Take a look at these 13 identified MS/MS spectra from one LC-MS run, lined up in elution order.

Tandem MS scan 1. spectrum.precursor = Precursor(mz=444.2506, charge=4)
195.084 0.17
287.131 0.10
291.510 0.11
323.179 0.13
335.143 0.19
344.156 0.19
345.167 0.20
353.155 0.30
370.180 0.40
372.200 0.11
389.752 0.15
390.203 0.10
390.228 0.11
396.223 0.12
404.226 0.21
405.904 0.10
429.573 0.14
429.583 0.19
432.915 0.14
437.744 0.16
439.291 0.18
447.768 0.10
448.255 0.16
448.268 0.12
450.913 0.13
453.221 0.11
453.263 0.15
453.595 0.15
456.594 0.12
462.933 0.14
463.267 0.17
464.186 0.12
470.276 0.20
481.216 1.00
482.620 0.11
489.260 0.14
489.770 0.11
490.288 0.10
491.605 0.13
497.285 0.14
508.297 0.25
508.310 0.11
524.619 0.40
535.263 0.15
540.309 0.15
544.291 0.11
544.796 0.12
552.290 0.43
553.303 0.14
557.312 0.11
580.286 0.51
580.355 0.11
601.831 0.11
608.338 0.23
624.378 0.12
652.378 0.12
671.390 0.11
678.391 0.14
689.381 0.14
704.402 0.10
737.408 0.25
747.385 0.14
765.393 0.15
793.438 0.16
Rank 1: HGSAQVKGHGKKVADALA
Certainty: firm
PTMs: none
Precursor error: +4.9 ppm
Peak identities: y9(3+) 291.510; b2 195.084; b4 353.155; b5 481.216; b6 580.286; b8 765.393; b11(2+) 544.291; b12(2+) 608.338; b16(3+) 524.619; b4-18 335.143; b5-17 464.186; b8-18 747.385; a5 453.221; a6 552.290; a8 737.408; int KGH 323.179; int GSAQ 344.156; b11(2+) isotope 544.796

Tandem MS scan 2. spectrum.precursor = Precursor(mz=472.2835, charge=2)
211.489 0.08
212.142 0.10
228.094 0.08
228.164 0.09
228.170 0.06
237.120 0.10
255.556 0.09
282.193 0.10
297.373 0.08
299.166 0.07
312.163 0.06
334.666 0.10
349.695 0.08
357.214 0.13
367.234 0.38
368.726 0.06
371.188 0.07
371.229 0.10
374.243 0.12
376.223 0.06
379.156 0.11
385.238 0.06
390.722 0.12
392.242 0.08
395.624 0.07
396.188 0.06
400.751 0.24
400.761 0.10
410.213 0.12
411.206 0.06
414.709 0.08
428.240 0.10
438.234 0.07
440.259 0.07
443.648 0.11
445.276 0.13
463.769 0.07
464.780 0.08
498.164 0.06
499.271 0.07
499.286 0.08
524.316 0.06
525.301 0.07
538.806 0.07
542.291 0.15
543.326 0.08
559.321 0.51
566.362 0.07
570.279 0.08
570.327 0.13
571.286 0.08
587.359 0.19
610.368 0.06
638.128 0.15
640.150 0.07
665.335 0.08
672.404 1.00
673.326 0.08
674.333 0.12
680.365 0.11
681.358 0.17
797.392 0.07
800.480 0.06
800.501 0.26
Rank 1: [+42.0106]-TKLNAQVK
Certainty: firm
PTMs: acetylation on the N-terminus
Precursor error: +2.8 ppm
Peak identities: y3 374.243; y4 445.276; y5 559.321; y6 672.404; y7 800.501; y7(2+) 400.751; b3 385.238; b4 499.286; b5 570.327; b6(2+) 349.695; y2-18 228.170; y3-17 357.214; y5-17 542.291; y7-17(2+) 392.242; b3-18 367.234; b6-18 680.365; b6-17 681.358; b7-17(2+) 390.722; p-17(2+) 463.769

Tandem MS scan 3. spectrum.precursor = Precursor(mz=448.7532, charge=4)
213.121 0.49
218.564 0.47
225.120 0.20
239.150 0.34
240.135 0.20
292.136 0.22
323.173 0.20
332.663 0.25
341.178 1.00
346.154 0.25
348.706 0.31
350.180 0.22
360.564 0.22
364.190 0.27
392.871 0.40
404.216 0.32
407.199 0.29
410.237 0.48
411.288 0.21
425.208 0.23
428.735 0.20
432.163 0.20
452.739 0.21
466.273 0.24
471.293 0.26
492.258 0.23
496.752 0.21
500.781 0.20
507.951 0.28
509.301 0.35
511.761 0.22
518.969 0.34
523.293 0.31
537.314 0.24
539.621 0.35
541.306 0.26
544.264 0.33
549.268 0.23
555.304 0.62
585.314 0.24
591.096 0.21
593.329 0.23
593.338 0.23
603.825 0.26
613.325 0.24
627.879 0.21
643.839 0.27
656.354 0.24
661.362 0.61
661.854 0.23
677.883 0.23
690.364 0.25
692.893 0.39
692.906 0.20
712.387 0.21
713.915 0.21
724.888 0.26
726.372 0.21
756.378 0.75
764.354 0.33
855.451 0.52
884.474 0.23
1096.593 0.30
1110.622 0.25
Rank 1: IQKTPQIQVYSRHPP
Certainty: firm
PTMs: none
Precursor error: +2.5 ppm
Peak identities: y2 213.121; y3 350.180; y6 756.378; y7 855.451; y8(2+) 492.258; y9 1096.593; y11(2+) 661.362; b4 471.293; b6(2+) 348.706; y10-18(2+) 603.825; b2-17 225.120; int YSRH 544.264

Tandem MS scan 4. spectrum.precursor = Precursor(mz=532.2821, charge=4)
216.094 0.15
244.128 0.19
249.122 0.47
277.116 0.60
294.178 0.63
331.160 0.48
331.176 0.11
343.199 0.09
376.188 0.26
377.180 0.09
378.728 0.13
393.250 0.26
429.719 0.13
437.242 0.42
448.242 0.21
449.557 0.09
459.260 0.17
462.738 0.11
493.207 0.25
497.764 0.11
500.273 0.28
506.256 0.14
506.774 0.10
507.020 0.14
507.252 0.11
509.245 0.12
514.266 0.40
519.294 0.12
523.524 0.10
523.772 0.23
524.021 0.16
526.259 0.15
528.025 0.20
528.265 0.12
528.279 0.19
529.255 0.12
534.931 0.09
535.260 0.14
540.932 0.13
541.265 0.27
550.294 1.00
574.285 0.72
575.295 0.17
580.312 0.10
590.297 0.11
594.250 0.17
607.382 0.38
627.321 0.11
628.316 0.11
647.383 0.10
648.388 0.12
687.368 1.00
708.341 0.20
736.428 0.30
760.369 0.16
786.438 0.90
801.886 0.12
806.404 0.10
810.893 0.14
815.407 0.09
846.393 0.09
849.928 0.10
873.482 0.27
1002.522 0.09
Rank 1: NEHKGKYGIPEHETLVFK
Certainty: firm
PTMs: none
Precursor error: +1.7 ppm
Peak identities: y2 294.178; y3 393.250; y5 607.382; y6 736.428; y7 873.482; y7(2+) 437.242; y8 1002.522; y9(2+) 550.294; b4 509.245; b9(2+) 514.266; b11(2+) 627.321; b13(2+) 760.369; b13(3+) 507.252; b14(2+) 810.893; b14(3+) 540.932; b14-18(2+) 801.886; a2 216.094; p-17(4+) 528.025; int PEHE 493.207; int PEHET 594.250; p-17(4+) isotope 528.279
Probably mixed in: FEVIDKPQS [z=2] - b2 277.116; y3 331.160; b3 376.188; y4 459.260; y5 574.285; y6 687.368; y7 786.438

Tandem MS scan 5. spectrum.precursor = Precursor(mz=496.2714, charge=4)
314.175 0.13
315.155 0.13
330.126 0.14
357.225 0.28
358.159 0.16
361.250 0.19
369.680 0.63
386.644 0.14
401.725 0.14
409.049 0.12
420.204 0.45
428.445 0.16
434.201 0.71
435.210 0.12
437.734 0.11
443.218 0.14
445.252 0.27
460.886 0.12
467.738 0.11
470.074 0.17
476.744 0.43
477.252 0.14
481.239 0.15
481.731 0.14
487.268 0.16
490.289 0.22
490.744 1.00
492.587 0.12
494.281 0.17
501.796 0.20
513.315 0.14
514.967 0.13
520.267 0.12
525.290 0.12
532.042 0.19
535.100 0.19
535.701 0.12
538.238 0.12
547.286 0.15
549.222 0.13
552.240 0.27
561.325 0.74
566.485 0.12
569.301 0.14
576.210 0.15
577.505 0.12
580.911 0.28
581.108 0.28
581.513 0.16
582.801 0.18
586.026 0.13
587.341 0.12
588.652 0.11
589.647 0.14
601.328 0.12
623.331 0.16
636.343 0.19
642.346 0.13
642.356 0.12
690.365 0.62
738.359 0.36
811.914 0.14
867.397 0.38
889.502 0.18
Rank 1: SIRHEDELLAKEAELTK
Certainty: firm
PTMs: none
Precursor error: +4.3 ppm
Peak identities: y3 361.250; y4 490.289; y5 561.325; y6 690.365; y8 889.502; y8(2+) 445.252; y9(2+) 501.796; b3 357.225; b4 494.281; b5 623.331; b6 738.359; b6(2+) 369.680; b7 867.397; b7(2+) 434.201; b8(2+) 490.744; b9(2+) 547.286; b10(2+) 582.801; b4-17 477.252; b8-18(2+) 481.731; int DEL 358.159; int RHED 538.238

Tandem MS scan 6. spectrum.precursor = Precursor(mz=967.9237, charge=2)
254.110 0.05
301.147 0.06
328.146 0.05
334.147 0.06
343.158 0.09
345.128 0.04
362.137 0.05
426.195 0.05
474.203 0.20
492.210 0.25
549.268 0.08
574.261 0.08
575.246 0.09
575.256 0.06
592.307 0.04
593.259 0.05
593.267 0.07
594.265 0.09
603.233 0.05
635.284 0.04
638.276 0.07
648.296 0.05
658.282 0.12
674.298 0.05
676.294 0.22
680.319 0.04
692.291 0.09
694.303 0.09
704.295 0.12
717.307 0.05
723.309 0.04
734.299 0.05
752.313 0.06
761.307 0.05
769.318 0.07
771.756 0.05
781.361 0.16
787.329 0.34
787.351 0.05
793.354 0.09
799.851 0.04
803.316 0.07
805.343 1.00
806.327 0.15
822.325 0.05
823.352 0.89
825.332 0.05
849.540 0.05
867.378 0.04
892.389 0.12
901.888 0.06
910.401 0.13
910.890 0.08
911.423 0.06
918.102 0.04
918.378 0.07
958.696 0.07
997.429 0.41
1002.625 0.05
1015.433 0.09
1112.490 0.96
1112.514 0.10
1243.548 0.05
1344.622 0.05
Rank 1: ATSTMTTEPPPEQMTESP
Certainty: good
PTMs: none
Precursor error: +2.2 ppm
Peak identities: y6 692.291; y8 918.378; y9 1015.433; y10 1112.490; b5 492.210; b6 593.259; b7 694.303; b8 823.352; b12 1243.548; y7-18 803.316; y9-18 997.429; b4-18 343.158; b5-18 474.203; b6-18 575.246; b7-18 676.294; b8-18 805.343; int MTE 362.137; int PPPEQ 549.268

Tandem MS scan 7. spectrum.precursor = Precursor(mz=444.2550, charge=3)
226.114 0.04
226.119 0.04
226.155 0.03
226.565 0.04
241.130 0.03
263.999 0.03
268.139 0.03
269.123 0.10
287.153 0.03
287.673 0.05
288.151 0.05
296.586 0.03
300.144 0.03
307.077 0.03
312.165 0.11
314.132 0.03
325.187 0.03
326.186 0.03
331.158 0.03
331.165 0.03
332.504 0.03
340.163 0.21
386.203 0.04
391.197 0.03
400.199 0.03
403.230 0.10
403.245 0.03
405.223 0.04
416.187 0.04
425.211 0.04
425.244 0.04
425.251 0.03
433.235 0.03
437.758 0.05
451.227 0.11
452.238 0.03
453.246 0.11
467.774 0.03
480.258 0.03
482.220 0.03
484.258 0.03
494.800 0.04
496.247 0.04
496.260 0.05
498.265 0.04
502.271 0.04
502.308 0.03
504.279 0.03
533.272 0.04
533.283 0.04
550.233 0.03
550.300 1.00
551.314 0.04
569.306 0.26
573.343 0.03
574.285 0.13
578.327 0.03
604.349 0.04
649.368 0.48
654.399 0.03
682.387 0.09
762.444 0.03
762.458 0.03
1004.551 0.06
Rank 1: TKPGGGALVFREV
Certainty: firm
PTMs: none
Precursor error: +2.0 ppm
Peak identities: y3 403.230; y4 550.300; y5 649.368; y5(2+) 325.187; y6 762.458; y10 1004.551; y11(2+) 551.314; b6 498.265; b7 569.306; b8 682.387; y3-17 386.203; y4-17 533.272; b6-18 480.258; int KP 226.155; int PGGG 269.123; int PGGGA 340.163; int VFR 403.245; int PGGGAL 453.246

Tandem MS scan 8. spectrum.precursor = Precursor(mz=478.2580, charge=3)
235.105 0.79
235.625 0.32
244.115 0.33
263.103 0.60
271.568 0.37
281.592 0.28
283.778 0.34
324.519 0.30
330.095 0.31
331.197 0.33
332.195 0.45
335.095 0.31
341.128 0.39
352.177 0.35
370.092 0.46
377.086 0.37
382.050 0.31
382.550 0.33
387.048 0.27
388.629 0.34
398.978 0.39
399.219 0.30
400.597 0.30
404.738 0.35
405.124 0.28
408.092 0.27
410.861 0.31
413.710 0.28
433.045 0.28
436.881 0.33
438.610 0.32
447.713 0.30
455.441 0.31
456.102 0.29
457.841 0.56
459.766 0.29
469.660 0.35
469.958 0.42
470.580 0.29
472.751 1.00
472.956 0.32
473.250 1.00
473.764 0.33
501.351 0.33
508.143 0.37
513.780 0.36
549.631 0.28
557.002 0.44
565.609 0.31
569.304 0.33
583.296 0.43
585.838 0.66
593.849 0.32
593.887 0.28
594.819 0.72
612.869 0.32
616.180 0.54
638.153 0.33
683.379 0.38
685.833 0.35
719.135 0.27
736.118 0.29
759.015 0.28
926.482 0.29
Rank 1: DFLIFNKSHPSK
Certainty: good
PTMs: none
Precursor error: +0.8 ppm
Peak identities: y3 331.197; y6 683.379; y7(2+) 399.219; y8(2+) 472.751; y10(2+) 585.838; b2 263.103; y8-18 926.482; a2 235.105; y8(2+) isotope 473.250

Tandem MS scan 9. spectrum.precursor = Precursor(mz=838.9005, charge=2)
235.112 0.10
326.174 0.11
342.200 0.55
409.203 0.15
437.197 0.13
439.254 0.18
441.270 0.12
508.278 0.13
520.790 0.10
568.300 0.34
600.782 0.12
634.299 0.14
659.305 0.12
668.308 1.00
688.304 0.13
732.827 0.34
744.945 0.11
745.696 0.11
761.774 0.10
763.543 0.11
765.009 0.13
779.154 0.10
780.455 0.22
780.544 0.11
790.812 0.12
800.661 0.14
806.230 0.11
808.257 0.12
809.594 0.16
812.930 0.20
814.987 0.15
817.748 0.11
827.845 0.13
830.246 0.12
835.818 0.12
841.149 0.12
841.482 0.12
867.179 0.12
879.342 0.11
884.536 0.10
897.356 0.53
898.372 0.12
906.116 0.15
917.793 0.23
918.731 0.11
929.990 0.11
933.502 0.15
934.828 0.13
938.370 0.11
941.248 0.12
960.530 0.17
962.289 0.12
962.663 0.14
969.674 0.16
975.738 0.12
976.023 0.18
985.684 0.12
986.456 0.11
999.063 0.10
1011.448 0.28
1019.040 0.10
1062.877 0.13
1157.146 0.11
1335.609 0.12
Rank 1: IVEPEVLPDGDHDLE
Certainty: good
PTMs: none
Precursor error: -4.6 ppm
Peak identities: y8 897.356; y12 1335.609; y12(2+) 668.308; y13(2+) 732.827; b3 342.200; b4 439.254; b5 568.300; b7 780.455; y8-18 879.342; y12-18(2+) 659.305; int VEP 326.174

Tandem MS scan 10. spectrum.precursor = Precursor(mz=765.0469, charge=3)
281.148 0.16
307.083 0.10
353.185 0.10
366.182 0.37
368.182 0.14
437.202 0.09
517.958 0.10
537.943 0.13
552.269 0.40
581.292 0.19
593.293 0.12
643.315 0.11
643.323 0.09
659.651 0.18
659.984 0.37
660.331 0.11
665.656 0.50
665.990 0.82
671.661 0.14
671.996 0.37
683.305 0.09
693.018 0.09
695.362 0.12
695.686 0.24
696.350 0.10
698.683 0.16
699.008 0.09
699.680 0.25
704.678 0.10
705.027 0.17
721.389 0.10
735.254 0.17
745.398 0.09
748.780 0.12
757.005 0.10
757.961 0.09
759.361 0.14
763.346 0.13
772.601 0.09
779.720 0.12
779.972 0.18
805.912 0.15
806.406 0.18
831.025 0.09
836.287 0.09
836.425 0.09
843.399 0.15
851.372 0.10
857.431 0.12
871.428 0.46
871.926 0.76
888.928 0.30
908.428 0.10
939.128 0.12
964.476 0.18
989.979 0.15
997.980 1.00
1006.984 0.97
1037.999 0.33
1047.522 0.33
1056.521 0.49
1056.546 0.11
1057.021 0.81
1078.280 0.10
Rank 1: AFFLELSKQHSGHQMPSSVY
Certainty: good
PTMs: none
Precursor error: +8.3 ppm
Peak identities: y2 281.148; y3 368.182; y5 552.269; y6 683.305; y15(2+) 843.399; y17(2+) 964.476; y17(3+) 643.315; y18(2+) 1037.999; b3 366.182; b6 721.389; b14(2+) 805.912; b15(2+) 871.428; b18(2+) 1006.984; b19(2+) 1056.521; y4-18 437.202; b18-18(2+) 997.980; b19-18(2+) 1047.522; p-17(3+) 759.361; b14(2+) isotope 806.406; b15(2+) isotope 871.926; b19(2+) isotope 1057.021

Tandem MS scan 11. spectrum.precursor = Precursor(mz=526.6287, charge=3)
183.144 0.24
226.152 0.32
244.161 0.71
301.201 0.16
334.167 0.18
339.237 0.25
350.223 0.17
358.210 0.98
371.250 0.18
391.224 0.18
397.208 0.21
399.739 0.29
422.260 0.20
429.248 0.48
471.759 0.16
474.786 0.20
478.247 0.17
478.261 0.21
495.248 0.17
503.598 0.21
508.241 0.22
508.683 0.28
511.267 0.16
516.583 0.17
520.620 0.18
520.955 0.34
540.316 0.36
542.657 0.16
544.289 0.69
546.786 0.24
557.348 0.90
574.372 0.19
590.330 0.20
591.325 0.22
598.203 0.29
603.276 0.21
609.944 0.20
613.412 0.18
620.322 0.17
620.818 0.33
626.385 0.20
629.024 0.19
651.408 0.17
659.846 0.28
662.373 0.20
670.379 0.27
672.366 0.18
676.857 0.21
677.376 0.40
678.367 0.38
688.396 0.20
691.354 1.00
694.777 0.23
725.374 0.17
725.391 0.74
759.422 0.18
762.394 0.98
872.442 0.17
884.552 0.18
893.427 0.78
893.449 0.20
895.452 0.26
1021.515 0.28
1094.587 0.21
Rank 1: KPIFAKMAFWNPK
Certainty: firm
PTMs: none
Precursor error: +3.4 ppm
Peak identities: y3 358.210; y4 544.289; y5 691.354; y6 762.394; y7 893.427; y8 1021.515; y8(2+) 511.267; y9(2+) 546.786; y10(2+) 620.322; y11(2+) 676.857; y12(2+) 725.391; b2 226.152; b3 339.237; b5 557.348; b5-17 540.316; b7-18(2+) 399.739; p-18(3+) 520.620; p-17(3+) 520.955; int PIFA 429.248; int FAKM 478.247

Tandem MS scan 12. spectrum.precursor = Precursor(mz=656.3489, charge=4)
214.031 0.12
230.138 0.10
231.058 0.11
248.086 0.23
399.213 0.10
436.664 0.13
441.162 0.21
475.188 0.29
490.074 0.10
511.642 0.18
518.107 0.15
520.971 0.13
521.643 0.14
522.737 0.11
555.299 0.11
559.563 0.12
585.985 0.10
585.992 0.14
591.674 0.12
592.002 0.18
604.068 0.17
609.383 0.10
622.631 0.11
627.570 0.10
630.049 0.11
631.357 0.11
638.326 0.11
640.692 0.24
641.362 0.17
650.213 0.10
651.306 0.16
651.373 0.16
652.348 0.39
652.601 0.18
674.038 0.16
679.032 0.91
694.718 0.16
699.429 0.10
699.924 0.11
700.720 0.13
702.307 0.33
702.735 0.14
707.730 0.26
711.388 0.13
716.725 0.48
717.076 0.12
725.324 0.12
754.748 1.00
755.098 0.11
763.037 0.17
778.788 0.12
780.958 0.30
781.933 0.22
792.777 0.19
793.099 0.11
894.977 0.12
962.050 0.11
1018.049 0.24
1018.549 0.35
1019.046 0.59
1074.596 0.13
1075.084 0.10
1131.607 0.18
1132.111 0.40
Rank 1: KLAVTRGVTTKELYPDFDLNLND
Certainty: good
PTMs: none
Precursor error: -1.4 ppm
Peak identities: y2 248.086; b13(2+) 699.429; b14(2+) 780.958; b14(3+) 520.971; b16(3+) 591.674; b17(3+) 640.692; b18(2+) 1018.049; b18(3+) 679.032; b19(2+) 1074.596; b19(3+) 716.725; b20(2+) 1131.607; b20(3+) 754.748; y2-17 231.058; int PDFDLN 702.307; b13(2+) isotope 699.924; b18(2+) isotope 1018.549; b18(2+) 2nd isotope 1019.046; b20(2+) isotope 1132.111

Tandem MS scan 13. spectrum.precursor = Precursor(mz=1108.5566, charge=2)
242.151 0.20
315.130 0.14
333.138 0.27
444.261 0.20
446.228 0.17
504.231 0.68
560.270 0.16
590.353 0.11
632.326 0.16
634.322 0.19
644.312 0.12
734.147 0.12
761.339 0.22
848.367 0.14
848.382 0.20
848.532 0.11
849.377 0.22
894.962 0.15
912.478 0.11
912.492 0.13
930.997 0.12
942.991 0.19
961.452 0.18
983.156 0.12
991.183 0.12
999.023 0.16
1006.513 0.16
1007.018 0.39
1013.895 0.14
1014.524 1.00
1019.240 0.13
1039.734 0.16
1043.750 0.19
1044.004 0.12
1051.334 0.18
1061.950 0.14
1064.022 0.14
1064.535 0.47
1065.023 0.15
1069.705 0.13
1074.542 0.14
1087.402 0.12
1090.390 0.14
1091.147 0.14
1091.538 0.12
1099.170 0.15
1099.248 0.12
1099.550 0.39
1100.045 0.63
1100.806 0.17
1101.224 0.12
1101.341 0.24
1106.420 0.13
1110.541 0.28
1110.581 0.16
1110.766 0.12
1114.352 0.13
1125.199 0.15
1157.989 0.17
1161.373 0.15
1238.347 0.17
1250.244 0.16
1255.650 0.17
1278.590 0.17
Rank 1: GMPAFKPGEQVLLSNSNLQDA
Certainty: firm
PTMs: none
Precursor error: +2.0 ppm
Peak identities: y3 333.138; y4 446.228; y5 560.270; y7 761.339; y8 848.382; y9 961.452; y10 1074.542; y19(2+) 1014.524; b5 504.231; b6 632.326; b12 1255.650; b19(2+) 1006.513; b20(2+) 1064.022; y3-18 315.130; p-18(2+) 1099.550; p-17(2+) 1100.045; int PAFK 444.261

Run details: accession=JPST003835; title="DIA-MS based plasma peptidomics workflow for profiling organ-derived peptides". Sample: Mus musculus. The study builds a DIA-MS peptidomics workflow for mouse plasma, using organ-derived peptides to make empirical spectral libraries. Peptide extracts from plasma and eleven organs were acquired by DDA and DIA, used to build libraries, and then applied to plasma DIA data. Digestion: none; peptides measured without protease treatment. Data were collected on timsTOF HT.